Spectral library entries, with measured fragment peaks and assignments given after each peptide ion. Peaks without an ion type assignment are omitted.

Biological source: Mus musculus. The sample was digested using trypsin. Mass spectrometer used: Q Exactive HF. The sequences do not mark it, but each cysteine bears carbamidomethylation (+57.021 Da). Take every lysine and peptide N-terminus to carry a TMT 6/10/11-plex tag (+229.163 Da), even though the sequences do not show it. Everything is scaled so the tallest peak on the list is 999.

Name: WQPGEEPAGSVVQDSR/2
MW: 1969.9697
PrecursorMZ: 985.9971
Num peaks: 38
112.087 39 immonium R-NH3
155.082 47 PG internal
158.093 83 y(1)-NH3
169.098 38 PA internal
175.119 179 y(1)
187.072 56 GE internal
226.119 72 QP internal
228.134 34 VQ internal
230.171 999 intact tag
245.125 54 y(2)-NH3
262.152 679 y(2)
284.125 48 PGE internal
313.151 47 PAGS internal
316.114 29 GEE internal
360.152 26 y(3)-NH3
377.179 37 y(3)
388.256 223 a(1)
412.220 44 PAGSV internal
413.167 73 PGEE internal
416.250 538 b(1)
505.238 41 y(4)
516.314 163 a(2)
544.309 458 b(2)
604.308 25 y(5)
698.384 28 b(4)
799.432 42 a(5)
827.428 88 b(5)
847.431 51 y(8)
918.466 29 y(9)
928.473 28 a(6)
956.469 117 b(6)
998.498 27 y(10)-NH3
1015.519 307 y(10)
1144.561 67 y(11)
1330.628 43 y(13)
1427.680 243 y(14)
1538.719 30 y(15)-NH3
1539.718 32 y(15)-NH3 M+1
Certainty: very strong

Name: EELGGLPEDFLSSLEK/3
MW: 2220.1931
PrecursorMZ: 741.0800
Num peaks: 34
102.056 27 immonium E
120.081 583 immonium F
173.129 46 LS-CO internal
199.108 121 PE-CO internal
201.124 43 LS internal
227.103 197 PE internal
230.171 321 intact tag
235.108 69 DF-CO internal
263.103 35 DF internal
324.119 38 PED-H2O internal
331.219 25 a(1)
342.130 943 PED internal
359.213 82 b(1)
376.276 406 y(1)
455.215 21 LPED internal
460.261 49 a(2)
487.309 67 y(2)-H2O
488.256 213 b(2)
489.199 77 PEDF internal
505.319 557 y(2)
573.346 32 a(3)
601.341 137 b(3)
618.404 182 y(3)
658.362 187 b(4)
705.436 219 y(4)
715.384 973 b(5)
774.457 46 y(5)-H2O
792.469 383 y(5)
800.473 460 a(6)
828.469 999 b(6)
905.552 72 y(6)
1054.564 36 b(8)
1169.591 306 b(9)
1316.660 29 b(10)
Certainty: strong

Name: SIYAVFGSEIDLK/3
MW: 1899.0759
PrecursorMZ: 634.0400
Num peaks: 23
102.056 72 immonium E
120.081 999 immonium F
136.076 91 immonium Y
199.072 43 SE-H2O internal
205.098 54 FG internal
217.082 34 SE internal
230.171 897 intact tag
317.203 101 b(1)
376.276 394 y(1)
402.292 56 a(2)
430.287 180 b(2)
489.361 383 y(2)
565.356 51 a(3)
593.351 380 b(3)
604.388 336 y(3)
636.393 83 a(4)
664.388 790 b(4)
717.474 124 y(4)
735.462 67 a(5)
763.457 487 b(5)
910.526 42 b(6)
967.550 34 b(7)
1036.570 29 b(8)-H2O
Certainty: strong

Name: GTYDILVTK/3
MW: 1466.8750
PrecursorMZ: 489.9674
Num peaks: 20
136.076 27 immonium Y
173.129 12 VT-CO internal
201.123 11 VT internal
230.171 128 intact tag
287.192 22 b(1)
360.245 23 a(2)
376.276 179 y(1)
388.240 67 b(2)
459.315 15 y(2)-H2O
477.324 380 y(2)
523.309 31 a(3)
551.304 64 b(3)
558.382 14 y(3)-H2O
576.393 176 y(3)
666.331 999 b(4)
689.477 26 y(4)
751.420 39 a(5)
779.416 160 b(5)
864.502 14 a(6)
892.500 35 b(6)
Certainty: very strong

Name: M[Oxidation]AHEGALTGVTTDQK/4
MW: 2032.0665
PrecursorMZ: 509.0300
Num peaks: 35
101.072 33 immonium Q
102.056 83 immonium E
110.072 246 immonium H
141.066 29 TG-H2O internal
157.098 33 GV internal
159.077 61 TG internal
187.072 58 EG internal
201.124 35 VT internal
217.083 63 TD internal
230.171 572 intact tag
244.158 66 y(2)-NH3++
258.145 30 TGV internal
293.155 125 b(3)++
357.676 306 b(4)++
376.276 773 y(1)
377.207 35 b(1)
384.246 101 b(2)-CH4SO
386.187 924 b(5)++
412.700 29 b(6)-H2O++
421.706 999 b(6)++
448.244 35 b(2)
478.248 126 b(7)++
487.309 321 y(2)-NH3
504.335 505 y(2)
519.767 258 b(8)-H2O++
521.304 146 b(3)-CH4SO
548.279 91 b(9)-H2O++
557.280 209 b(9)++
585.300 118 b(3)
619.362 305 y(3)
650.346 34 b(4)-CH4SO
707.373 47 b(5)-CH4SO
720.412 114 y(4)
778.404 138 b(6)-CH4SO
842.403 97 b(6)
Certainty: strong